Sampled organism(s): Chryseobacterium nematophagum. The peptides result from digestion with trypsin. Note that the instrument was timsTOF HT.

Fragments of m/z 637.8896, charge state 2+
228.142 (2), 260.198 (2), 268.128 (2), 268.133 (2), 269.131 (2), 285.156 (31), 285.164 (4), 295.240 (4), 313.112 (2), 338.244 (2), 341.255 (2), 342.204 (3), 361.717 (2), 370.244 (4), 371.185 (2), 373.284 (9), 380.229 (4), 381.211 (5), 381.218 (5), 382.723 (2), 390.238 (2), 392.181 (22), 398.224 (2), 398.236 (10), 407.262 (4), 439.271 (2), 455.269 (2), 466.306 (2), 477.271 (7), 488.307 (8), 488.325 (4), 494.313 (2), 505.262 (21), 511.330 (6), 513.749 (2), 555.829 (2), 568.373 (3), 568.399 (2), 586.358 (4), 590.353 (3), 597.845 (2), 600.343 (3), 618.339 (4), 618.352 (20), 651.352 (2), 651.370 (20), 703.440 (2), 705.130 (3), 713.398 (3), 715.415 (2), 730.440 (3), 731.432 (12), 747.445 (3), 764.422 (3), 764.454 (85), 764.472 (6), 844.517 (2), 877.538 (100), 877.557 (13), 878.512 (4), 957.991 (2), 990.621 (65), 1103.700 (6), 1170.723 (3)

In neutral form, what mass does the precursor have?
From (m/z − 1.00728) × 2 we get 1273.765 Da.

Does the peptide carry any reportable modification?
No.

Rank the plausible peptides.
* NGLLIIYDLIK, high, 99%

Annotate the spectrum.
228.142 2 ?
260.198 2 y2
268.128 2 b3-NH3
268.133 2 ?
269.131 2 ?
285.156 31 b3
285.164 4 ?
295.240 4 ?
313.112 2 ?
338.244 2 ?
341.255 2 ?
342.204 3 int(DLI)
361.717 2 ?
370.244 4 a4
371.185 2 ?
373.284 9 y3
380.229 4 b4-H2O
381.211 5 b4-NH3
381.218 5 ?
382.723 2 ?
390.238 2 int(IIY)
392.181 22 int(IYD)
398.224 2 ?
398.236 10 b4
407.262 4 ?
439.271 2 y7 2+
455.269 2 ?
466.306 2 ?
477.271 7 ?
488.307 8 y4
488.325 4 ?
494.313 2 ?
505.262 21 int(IIYD)
511.330 6 b5
513.749 2 ?
555.829 2 ?
568.373 3 ?
568.399 2 ?
586.358 4 ?
590.353 3 ?
597.845 2 ?
600.343 3 ?
618.339 4 ?
618.352 20 ?
651.352 2 ?
651.370 20 y5
703.440 2 ?
705.130 3 ?
713.398 3 ?
715.415 2 ?
730.440 3 ?
731.432 12 ?
747.445 3 ?
764.422 3 ?
764.454 85 y6
764.472 6 ?
844.517 2 ?
877.538 100 y7
877.557 13 ?
878.512 4 ?
957.991 2 ?
990.621 65 y8
1103.700 6 y9
1170.723 3 ?

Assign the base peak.
m/z 877.538 corresponds to y7, i.e. the last 7 residues (IIYDLIK), charge 1+.

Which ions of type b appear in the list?
b3, b4 and b5.

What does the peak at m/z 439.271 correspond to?
Peak m/z 439.271 -> y7 2+: the last 7 residues (IIYDLIK), charge 2+.

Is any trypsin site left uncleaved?
It has none.